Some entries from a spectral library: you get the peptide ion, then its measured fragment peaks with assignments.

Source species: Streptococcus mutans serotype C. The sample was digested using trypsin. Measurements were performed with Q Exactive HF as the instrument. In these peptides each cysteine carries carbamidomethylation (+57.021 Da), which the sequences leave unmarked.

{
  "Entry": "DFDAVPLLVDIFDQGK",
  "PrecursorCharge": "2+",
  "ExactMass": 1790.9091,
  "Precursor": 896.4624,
  "ions": [[129.102, 1, "y1-H2O"], [143.118, 2], [159.076, 2, "internal-DA-CO"], [183.149, 11, "internal-PL-CO"], [187.071, 8, "internal-DA"], [204.133, 1, "y2"], [211.144, 17, "internal-PL"], [229.118, 1, "internal-DI"], [235.107, 39, "a2"], [240.134, 1], [263.102, 39, "b2"], [286.140, 7, "internal-DAV"], [289.118, 4], [289.153, 2], [302.097, 2], [303.699, 4], [306.144, 2], [314.180, 2, "y3-H2O"], [315.165, 5, "y3-NH3"], [317.149, 1], [324.227, 15, "internal-PLL"], [326.168, 1], [328.188, 1, "internal-LVD"], [332.193, 7, "y3"], [334.139, 6, "internal-FDA"], [360.118, 5, "b3-H2O"], [362.132, 9], [378.129, 100, "b3"], [395.300, 2], [401.168, 7], [421.170, 4, "a4"], [423.296, 5, "internal-VPLL"], [432.175, 5], [439.253, 2], [447.215, 7, "y4"], [449.166, 54, "b4"], [477.196, 1], [492.319, 5], [503.210, 4], [520.237, 2, "a5"], [520.316, 4], [538.323, 20, "internal-PLLVD"], [548.234, 5, "b5"], [594.288, 18, "y5"], [622.847, 2, "y11 2+"], [651.405, 8, "internal-PLLVDI"], [707.372, 14, "y6"], [798.471, 4], [822.400, 19, "y7"], [913.500, 12], [914.480, 3], [921.466, 14, "y8"], [928.448, 1], [1034.550, 14, "y9"], [1041.550, 2], [1098.571, 1], [1147.626, 4, "y10"], [1226.666, 5, "y11-H2O"], [1244.686, 94, "y11"], [1343.740, 5]]
}
How sure: 0.99

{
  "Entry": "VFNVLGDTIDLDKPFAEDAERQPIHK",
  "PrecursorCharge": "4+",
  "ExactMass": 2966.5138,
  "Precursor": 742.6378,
  "ions": [[214.119, 13], [215.139, 19], [219.149, 33, "a2"], [226.119, 4], [235.119, 6], [247.143, 19, "b2"], [248.160, 9], [262.118, 16], [266.161, 5, "y2-H2O"], [272.160, 23], [274.104, 6, "internal-GDT"], [284.171, 11, "y2"], [303.656, 6], [327.202, 5, "internal-NVL"], [330.167, 4, "internal-DTI"], [361.186, 31, "b3"], [363.188, 5], [369.178, 6], [387.190, 6, "internal-LGDT"], [391.233, 12], [429.250, 5], [432.262, 6, "a4"], [460.256, 5, "b4"], [500.282, 13], [534.295, 23], [563.305, 8], [571.321, 8], [597.289, 4], [607.827, 4], [674.334, 10], [691.363, 12], [760.396, 4, "y13-H2O 2+"], [769.389, 14, "y13 2+"], [790.427, 14], [798.443, 8], [799.070, 5, "y21 3+"], [799.401, 11, "y21 3+ isotope"], [817.450, 4], [831.092, 4], [833.440, 15, "y14 2+"], [836.765, 7, "y22 3+"], [869.484, 9], [890.953, 8, "y15 2+"], [930.544, 8], [938.471, 5], [940.954, 4], [947.493, 9, "y16 2+"], [954.415, 4], [970.532, 10], [978.538, 4, "y8"], [996.498, 6, "y17-NH3 2+"], [1005.011, 17, "y17 2+"], [1033.032, 5], [1039.506, 6], [1061.536, 5, "y18 2+"], [1067.583, 100], [1093.571, 5, "y9"], [1112.570, 6], [1189.588, 4, "y21-NH3 2+"], [1198.104, 10, "y21 2+"], [1254.621, 11, "y22 2+"], [1269.600, 5], [1271.671, 26], [1537.774, 11, "y13"]]
}
How sure: 0.99

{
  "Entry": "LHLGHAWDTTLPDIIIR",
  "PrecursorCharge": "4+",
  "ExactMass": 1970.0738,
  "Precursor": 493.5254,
  "ions": [[136.075, 17], [159.092, 25, "immonium W"], [175.119, 48, "y1"], [185.092, 26, "internal-PD-CO"], [199.180, 15], [213.087, 52, "internal-PD"], [223.154, 15, "a2"], [251.150, 66, "b2"], [271.177, 18, "y2-NH3"], [288.204, 15, "y2"], [303.639, 25], [326.171, 14, "internal-LPD"], [363.726, 41, "y6 2+"], [364.234, 18, "b3"], [401.286, 51, "y3"], [465.732, 14, "b8 2+"], [466.239, 15], [514.370, 87, "y4"], [548.767, 25], [629.400, 100, "y5"], [726.447, 73, "y6"]]
}
How sure: 0.99

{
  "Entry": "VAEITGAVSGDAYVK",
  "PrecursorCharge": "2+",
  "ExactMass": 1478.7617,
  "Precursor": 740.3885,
  "ions": [[102.055, 9, "immonium E"], [129.102, 15, "y1-H2O"], [130.086, 7, "y1-NH3"], [136.076, 14, "immonium Y"], [143.118, 41, "a2"], [147.113, 10, "y1"], [171.113, 99, "b2"], [187.144, 2, "internal-IT-CO"], [197.128, 14, "internal-IT-H2O"], [201.087, 23, "internal-AE"], [201.123, 3], [215.139, 31, "internal-IT"], [217.395, 12], [225.124, 3, "internal-EI-H2O"], [228.134, 3, "internal-GAV"], [230.113, 11, "internal-TGA"], [235.108, 3, "internal-AY"], [243.135, 7, "internal-EI"], [246.181, 12, "y2"], [254.150, 3], [272.161, 9, "a3"], [300.155, 97, "b3"], [301.189, 3], [303.669, 11], [314.172, 9, "internal-AEI"], [315.167, 3, "internal-GAVS"], [326.171, 10, "internal-EIT-H2O"], [329.183, 4, "internal-TGAV"], [331.125, 7, "internal-SGDA"], [343.198, 2, "internal-ITGA"], [344.180, 2, "internal-EIT"], [359.159, 4, "internal-VSGD"], [383.194, 7], [385.245, 9, "a4"], [397.207, 3], [401.203, 4, "internal-EITG"], [409.245, 14, "y3"], [413.239, 6, "b4"], [440.211, 4], [466.191, 3], [472.240, 3], [476.174, 2], [480.281, 27, "y4"], [494.190, 8], [514.285, 3, "b5"], [529.262, 3], [558.249, 4], [593.258, 4], [595.304, 3, "y5"], [641.289, 3], [652.330, 21, "y6"], [659.297, 6], [703.299, 3], [721.320, 8], [804.351, 3], [822.360, 9], [838.431, 34, "y8"], [849.383, 7], [909.467, 19, "y9"], [966.488, 69, "y10"], [1067.534, 100, "y11"], [1180.626, 18, "y12"], [1309.667, 8, "y13"], [1310.718, 3]]
}
How sure: 0.99

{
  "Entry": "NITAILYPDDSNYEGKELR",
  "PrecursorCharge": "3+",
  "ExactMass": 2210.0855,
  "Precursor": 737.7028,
  "ions": [[155.118, 14], [157.134, 4, "internal-AI-CO"], [173.092, 17, "internal-TA"], [175.118, 4, "y1"], [183.113, 14], [185.128, 20, "internal-AI"], [188.103, 12], [198.088, 3], [199.180, 9, "internal-IL-CO"], [200.139, 90, "a2"], [201.087, 3], [211.108, 4, "b2-NH3"], [212.102, 3], [216.098, 11], [227.174, 9, "internal-IL"], [228.134, 41, "b2"], [241.154, 8], [249.160, 12], [261.157, 3], [268.165, 4, "internal-ITA-H2O"], [286.176, 32, "internal-ITA"], [288.202, 21, "y2"], [298.213, 13, "internal-AIL"], [303.646, 6], [311.171, 24, "b3-H2O"], [328.115, 9, "internal-PDD"], [329.182, 11, "b3"], [345.154, 3], [381.247, 4], [382.208, 19, "b4-H2O"], [392.195, 8], [399.259, 11, "internal-ITAI"], [400.218, 8, "b4"], [417.244, 4, "y3"], [431.229, 3], [505.281, 3], [513.301, 8, "b5"], [602.361, 20, "y5"], [605.785, 7, "y10 2+"], [702.826, 3, "y12-H2O 2+"], [703.316, 8, "y12-NH3 2+"], [711.827, 57, "y12 2+"], [731.407, 14, "y6"], [793.361, 25, "y13 2+"], [811.414, 4], [891.451, 5], [894.464, 11, "y7"], [926.446, 4], [962.494, 8], [996.473, 3], [997.475, 5], [1008.505, 8, "y8"], [1063.538, 9], [1095.543, 25, "y9"], [1111.520, 10], [1210.555, 18], [1258.590, 4], [1325.594, 15, "y11"], [1326.576, 11], [1405.627, 3, "y12-NH3"], [1422.648, 100, "y12"], [1585.708, 19, "y13"], [1586.691, 14], [1698.792, 3, "y14"]]
}
How sure: 0.99

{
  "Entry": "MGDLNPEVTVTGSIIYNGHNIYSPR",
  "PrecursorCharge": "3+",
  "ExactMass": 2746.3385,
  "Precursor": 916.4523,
  "ions": [[199.107, 9, "internal-PE-CO"], [201.070, 20], [201.123, 34, "internal-VT"], [216.019, 13], [216.044, 27], [227.103, 54, "internal-PE"], [228.136, 18, "internal-LN"], [229.117, 8, "internal-DL"], [241.065, 9], [272.172, 17, "y2"], [286.140, 21, "internal-GDL"], [303.673, 34], [304.095, 100, "b3"], [326.171, 44, "internal-PEV"], [341.144, 7, "internal-NPE"], [356.091, 8], [359.204, 30, "y3"], [385.209, 6], [389.181, 27, "a4"], [399.227, 16], [400.184, 8, "internal-GDLN"], [401.114, 8], [409.207, 34], [417.182, 7, "b4"], [418.141, 20], [427.216, 27, "internal-PEVT"], [468.193, 6], [486.200, 9], [498.292, 20], [508.273, 8], [514.198, 22, "b5-NH3"], [522.270, 22, "y4"], [531.225, 18, "b5"], [635.351, 18, "y5"], [749.389, 26, "y6"], [846.419, 16, "y15 2+"], [846.931, 21], [850.349, 6], [886.447, 19, "y7"], [921.378, 9], [937.968, 6, "y17-NH3 2+"], [943.468, 37, "y8"], [946.480, 16, "y17 2+"], [1022.424, 8], [1057.522, 43, "y9"], [1100.552, 7, "y20-NH3 2+"], [1109.057, 20, "y20 2+"], [1123.482, 26], [1203.539, 6, "y10-NH3"], [1204.541, 7, "y10-NH3 isotope"], [1220.581, 86, "y10"], [1222.564, 37], [1333.668, 70, "y11"], [1334.654, 39], [1335.651, 44], [1434.681, 14], [1446.755, 29, "y12"], [1533.763, 20, "y13"], [1590.796, 49, "y14"], [1691.859, 68, "y15"], [1692.840, 55], [1790.895, 7, "y16"], [1791.923, 9], [1891.931, 20, "y17"]]
}
How sure: 0.99